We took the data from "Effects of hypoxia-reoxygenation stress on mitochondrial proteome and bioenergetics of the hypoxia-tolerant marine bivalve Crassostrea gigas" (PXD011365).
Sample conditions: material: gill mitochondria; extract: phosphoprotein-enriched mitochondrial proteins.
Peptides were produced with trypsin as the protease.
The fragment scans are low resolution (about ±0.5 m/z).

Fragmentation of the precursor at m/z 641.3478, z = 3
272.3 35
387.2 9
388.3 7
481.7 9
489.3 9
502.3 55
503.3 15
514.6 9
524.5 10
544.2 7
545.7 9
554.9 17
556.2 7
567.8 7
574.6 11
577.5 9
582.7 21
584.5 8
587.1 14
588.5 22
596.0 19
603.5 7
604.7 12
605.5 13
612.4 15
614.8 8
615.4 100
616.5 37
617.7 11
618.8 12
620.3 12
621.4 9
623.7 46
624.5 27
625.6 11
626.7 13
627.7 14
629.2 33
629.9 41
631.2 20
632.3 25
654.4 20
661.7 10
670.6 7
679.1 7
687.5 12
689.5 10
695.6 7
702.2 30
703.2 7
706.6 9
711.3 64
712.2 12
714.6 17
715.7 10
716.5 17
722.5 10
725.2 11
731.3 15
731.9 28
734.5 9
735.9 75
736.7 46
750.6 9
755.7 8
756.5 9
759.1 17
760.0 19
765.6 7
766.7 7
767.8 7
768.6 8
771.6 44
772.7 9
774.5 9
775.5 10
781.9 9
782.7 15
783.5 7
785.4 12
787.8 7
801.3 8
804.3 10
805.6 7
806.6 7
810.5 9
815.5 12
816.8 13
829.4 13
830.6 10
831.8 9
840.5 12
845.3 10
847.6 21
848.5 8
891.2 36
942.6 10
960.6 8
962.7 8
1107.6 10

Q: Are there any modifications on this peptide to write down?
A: No modification to report.

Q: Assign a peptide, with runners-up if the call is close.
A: EIYTNLILFTVLDDPR (0.99)

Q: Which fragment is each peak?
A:
y2 272.3
y3 387.2
b4-H2O 489.3
y4 502.3
y4 13C 503.3
y5 615.4
y5 13C 616.5
b11++ 654.4
b12-H2O++ 702.2
b12++ 711.3
y6 714.6
y6 13C 715.7
b6 734.5
y13++ 759.1
b13++ 768.6
y7 815.5
y14++ 840.5
b7 847.6
b7 13C 848.5
b8-H2O 942.6
b8 960.6
y8 962.7
b9 1107.6

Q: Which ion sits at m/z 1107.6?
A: Identity of m/z 1107.6: b9 - the first 9 residues (EIYTNLILF), charge 1+.

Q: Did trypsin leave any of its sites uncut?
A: No missed sites.

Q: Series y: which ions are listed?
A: y2, y3, y4, y5, y6, y7, y8, y13 and y14.